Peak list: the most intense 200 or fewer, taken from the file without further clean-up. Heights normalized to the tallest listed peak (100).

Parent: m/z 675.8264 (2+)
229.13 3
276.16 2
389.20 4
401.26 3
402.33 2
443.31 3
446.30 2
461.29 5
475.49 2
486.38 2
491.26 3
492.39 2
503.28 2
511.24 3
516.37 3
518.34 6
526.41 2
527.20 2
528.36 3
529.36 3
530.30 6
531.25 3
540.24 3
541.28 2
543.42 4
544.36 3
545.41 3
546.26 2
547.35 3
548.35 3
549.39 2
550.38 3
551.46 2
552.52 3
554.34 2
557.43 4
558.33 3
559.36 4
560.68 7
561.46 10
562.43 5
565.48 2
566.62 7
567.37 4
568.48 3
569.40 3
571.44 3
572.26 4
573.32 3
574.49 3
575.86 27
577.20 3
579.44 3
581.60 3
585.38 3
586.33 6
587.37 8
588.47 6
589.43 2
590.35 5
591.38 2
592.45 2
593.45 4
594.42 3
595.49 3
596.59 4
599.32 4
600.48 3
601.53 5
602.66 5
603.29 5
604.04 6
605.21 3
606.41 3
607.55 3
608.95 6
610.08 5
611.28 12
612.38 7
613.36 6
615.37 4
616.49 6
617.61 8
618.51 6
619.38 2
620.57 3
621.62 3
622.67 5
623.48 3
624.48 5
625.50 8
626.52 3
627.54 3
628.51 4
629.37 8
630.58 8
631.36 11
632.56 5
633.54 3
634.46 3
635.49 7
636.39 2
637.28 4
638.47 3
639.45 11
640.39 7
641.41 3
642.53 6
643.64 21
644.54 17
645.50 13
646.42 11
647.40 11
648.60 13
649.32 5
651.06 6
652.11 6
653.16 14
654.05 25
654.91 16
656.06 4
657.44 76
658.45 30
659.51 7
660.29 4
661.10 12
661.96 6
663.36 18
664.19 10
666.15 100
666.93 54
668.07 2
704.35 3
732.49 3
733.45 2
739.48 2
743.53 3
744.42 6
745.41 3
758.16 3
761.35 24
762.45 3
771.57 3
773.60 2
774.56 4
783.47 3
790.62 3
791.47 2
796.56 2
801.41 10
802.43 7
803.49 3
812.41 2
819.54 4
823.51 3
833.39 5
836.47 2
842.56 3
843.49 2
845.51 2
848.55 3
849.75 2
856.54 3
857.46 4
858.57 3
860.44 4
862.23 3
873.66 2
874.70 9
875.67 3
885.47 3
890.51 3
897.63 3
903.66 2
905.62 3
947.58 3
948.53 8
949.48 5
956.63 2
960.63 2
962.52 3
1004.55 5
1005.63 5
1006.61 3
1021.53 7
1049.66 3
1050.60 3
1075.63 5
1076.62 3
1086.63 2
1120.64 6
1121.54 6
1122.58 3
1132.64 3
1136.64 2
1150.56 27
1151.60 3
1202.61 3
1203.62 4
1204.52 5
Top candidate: TVEM(ox)INEELEK
Estimated confidence: high
Modifications: oxidation on M4; Theoretical neutral mass: 1349.6384 Da; Matched intensity: 12%; Bond coverage: 8 of 10; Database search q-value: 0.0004; Species: Clostridioides difficile
Fragment annotation:
  276.16 y2
  389.20 y3
  518.34 y4
  575.86 y9^2+
  590.35 b5
  591.38 b5 13C
  647.40 y5
  704.35 b6
  761.35 y6
  762.45 y6 13C
  833.39 b7
  874.70 y7
  875.67 y7 13C
  962.52 b8
  1021.53 y8
  1075.63 b9
  1076.62 b9 13C
  1150.56 y9
  1151.60 y9 13C

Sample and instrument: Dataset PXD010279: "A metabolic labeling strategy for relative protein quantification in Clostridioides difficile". The sample originates from Clostridioides difficile 630. The sample: strain: 630Δerm; material: cells; extract: cytosolic protein fraction; medium: brain heart infusion (BHI) complex medium; time: early stationary phase; internal standard: 15N-labelled cells grown on 15N-CDCM. Enzymatic digestion was performed using trypsin. The peptide ions were fragmented by CID; the mass spectrometer was LTQ Orbitrap Velos. Fragment masses are of low resolution, good to about 0.5 m/z.